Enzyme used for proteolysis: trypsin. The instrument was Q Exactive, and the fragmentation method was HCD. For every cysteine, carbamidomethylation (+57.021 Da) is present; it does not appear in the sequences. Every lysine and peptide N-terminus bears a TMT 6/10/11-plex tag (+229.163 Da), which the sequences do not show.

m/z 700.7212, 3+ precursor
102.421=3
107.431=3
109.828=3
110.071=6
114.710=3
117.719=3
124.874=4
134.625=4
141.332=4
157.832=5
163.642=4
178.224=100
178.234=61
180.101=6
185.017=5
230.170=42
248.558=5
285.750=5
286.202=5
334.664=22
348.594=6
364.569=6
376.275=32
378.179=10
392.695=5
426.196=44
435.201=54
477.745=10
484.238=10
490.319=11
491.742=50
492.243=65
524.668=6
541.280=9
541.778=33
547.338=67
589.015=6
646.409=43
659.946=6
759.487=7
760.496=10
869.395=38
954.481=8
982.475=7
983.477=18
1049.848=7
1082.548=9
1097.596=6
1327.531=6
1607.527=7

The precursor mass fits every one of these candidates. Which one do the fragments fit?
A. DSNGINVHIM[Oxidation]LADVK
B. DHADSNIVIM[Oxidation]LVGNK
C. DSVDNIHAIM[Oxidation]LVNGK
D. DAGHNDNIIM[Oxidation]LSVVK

B
Tally of matched b and y ions: 1 for A, 12 for B, 5 for C and 1 for D.

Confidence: 99%
Peaks accounted for:
y1 376.275
y2 490.319
y3 547.338
y4 646.409
y5 759.487
b4++ 334.664
b5++ 378.179
b6 869.395
b6++ 435.201
b7 982.475
b7++ 491.742
b8++ 541.280
b6-H2O++ 426.196
a7 954.481
immonium H 110.071
intact tag 230.170